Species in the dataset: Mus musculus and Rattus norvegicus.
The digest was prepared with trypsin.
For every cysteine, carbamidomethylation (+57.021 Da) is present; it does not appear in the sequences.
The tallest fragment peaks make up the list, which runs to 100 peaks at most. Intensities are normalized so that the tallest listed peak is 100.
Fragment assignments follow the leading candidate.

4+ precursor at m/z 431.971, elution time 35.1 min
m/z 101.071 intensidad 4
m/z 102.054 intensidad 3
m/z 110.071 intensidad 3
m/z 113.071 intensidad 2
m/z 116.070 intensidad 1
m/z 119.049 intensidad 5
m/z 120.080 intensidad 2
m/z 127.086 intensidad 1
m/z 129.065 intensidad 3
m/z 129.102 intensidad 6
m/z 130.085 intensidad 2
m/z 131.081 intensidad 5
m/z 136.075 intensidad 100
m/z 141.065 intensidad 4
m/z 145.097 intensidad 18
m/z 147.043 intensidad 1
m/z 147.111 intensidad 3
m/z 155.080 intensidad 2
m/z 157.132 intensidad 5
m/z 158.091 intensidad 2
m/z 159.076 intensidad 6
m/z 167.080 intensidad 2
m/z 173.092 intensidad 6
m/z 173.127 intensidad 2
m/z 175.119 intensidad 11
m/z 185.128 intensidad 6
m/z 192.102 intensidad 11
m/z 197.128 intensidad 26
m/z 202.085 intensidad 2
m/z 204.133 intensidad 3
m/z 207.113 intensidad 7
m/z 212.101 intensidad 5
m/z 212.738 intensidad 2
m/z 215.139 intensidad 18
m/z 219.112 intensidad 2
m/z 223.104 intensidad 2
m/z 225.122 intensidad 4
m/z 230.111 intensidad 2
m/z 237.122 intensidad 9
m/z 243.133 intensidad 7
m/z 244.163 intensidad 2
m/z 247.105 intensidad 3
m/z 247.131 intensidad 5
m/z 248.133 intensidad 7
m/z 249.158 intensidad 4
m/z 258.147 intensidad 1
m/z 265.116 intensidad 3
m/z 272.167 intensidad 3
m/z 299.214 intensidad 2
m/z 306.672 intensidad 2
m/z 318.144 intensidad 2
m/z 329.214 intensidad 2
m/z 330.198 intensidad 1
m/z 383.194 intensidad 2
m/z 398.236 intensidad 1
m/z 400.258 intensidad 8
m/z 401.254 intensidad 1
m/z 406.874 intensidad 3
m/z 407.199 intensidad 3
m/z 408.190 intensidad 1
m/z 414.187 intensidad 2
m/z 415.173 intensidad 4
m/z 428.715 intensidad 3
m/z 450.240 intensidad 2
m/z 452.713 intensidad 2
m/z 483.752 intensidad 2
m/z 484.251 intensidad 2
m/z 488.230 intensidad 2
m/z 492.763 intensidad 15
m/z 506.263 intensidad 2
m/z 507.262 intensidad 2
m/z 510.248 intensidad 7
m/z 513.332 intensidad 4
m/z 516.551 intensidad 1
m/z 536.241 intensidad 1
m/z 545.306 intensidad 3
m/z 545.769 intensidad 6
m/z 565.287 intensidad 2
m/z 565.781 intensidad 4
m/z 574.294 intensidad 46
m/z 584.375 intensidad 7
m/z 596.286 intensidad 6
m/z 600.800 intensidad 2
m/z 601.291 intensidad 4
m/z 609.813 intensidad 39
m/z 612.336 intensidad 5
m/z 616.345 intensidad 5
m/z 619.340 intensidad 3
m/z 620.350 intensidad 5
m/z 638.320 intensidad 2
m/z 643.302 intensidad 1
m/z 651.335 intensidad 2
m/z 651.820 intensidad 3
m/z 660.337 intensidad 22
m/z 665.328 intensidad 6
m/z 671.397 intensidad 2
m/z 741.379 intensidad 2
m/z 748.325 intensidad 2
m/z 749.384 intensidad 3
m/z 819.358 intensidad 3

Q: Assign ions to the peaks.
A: 147.111 = y1+ +K, 244.163 = y2+ +P, 400.258 = y3+ +R, 258.147 = y4++ +D, 612.336 = y5+ +P, 306.672 = y5++, 741.379 = y6+ +E, 492.763 = y8++ +SR, 574.294 = y9++ +Y, 383.194 = y9+++, 609.813 = y10++ +A, 406.874 = y10+++, 660.337 = y11++ +T, 243.133 = b2+ +EL, 129.102 = y1-H2O+, 130.085 = y1-NH3+, 483.752 = y8-H2O++, 484.251 = y8-NH3++, 565.287 = y9-H2O++, 565.781 = y9-NH3++, 600.800 = y10-H2O++, 601.291 = y10-NH3++, 651.335 = y11-H2O++, 651.820 = y11-NH3++, 225.122 = b2-H2O+, 102.054 = a1+, 215.139 = a2+, 145.097 = int TA-CO, 155.080 = int TA-H2O, 173.092 = int TA, 237.122 = int YT-CO, 247.105 = int YT-H2O, 265.116 = int YT, 407.199 = int YSR, 536.241 = int YSRE, 136.075 = Imm-Y

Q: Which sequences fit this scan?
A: ELYTAYSREPDRPK (99%)

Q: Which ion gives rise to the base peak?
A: The ion Imm-Y gives the peak at m/z 136.075; it corresponds to the immonium ion of tyrosine.

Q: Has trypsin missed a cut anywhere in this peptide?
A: Count: 1. Location: after R8.